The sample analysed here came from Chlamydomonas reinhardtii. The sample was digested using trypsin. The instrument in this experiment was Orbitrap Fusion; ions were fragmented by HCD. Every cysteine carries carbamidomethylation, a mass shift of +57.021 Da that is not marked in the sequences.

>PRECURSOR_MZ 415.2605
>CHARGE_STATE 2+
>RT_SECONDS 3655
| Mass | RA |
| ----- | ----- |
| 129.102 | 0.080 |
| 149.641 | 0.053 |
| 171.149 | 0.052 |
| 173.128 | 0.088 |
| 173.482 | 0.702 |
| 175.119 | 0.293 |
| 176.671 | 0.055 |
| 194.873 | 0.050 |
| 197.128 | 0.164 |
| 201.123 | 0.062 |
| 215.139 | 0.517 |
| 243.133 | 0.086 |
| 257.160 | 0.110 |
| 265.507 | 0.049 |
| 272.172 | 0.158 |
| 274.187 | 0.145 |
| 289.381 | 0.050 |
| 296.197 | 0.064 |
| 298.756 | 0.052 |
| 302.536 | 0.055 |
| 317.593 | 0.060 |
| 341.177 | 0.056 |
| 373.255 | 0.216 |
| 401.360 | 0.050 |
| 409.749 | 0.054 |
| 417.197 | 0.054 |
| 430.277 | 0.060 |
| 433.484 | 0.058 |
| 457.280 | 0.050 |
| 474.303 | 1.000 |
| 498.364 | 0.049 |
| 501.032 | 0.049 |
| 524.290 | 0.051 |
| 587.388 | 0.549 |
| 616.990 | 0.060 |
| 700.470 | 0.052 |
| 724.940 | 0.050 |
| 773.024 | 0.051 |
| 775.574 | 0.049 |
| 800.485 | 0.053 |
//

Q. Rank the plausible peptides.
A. ELITVVR, probability 0.99

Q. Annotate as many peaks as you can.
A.
| m/z | ion |
|---|---|
| 175.12 | y1 |
| 274.19 | y2 |
| 373.26 | y3 |
| 474.30 | y4 |
| 587.39 | y5 |
| 700.47 | y6 |
| 243.13 | b2 |
| 257.16 | y2-NH3 |
| 457.28 | y4-NH3 |
| 215.14 | a2 |
| 173.13 | TV-CO internal |
| 201.12 | TV internal |

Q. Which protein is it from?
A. Uncharacterized protein (CHLRE_16g661550v5, A0A2K3CTM5), residues 275 to 281.